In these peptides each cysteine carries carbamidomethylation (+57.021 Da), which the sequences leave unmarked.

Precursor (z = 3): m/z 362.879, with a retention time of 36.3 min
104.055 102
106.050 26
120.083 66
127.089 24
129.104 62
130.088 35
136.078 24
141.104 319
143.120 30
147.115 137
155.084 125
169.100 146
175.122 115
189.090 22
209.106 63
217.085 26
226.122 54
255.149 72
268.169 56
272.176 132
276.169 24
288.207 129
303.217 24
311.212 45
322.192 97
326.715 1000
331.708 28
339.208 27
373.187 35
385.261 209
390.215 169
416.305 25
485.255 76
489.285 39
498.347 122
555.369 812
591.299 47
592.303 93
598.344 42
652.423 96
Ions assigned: 175.122 = y1 +R; 276.169 = y2 +T; 390.215 = y3 +N; 489.285 = y4 +V; 209.106 = b2 +AH; 322.192 = b3 +I; 485.255 = b4 +Y; 598.344 = b5 +L; 373.187 = y3-NH3; 136.078 = imm. Y
Leading candidate: AHIYLVNTR
Confidence in the match: highly likely, 90%
PTMs: none; Calculated monoisotopic mass: 1085.5982 Da; Intensity explained: 14%; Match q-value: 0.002; Neutral mass: 1085.615 Da

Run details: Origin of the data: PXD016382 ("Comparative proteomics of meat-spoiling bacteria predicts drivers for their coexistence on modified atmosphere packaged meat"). Recorded for this sample: material: bacterial cells; medium: meat simulation medium; time: exponential growth phase. Digested with trypsin. Fragment spectra were generated by HCD and measured on Q Exactive HF-X.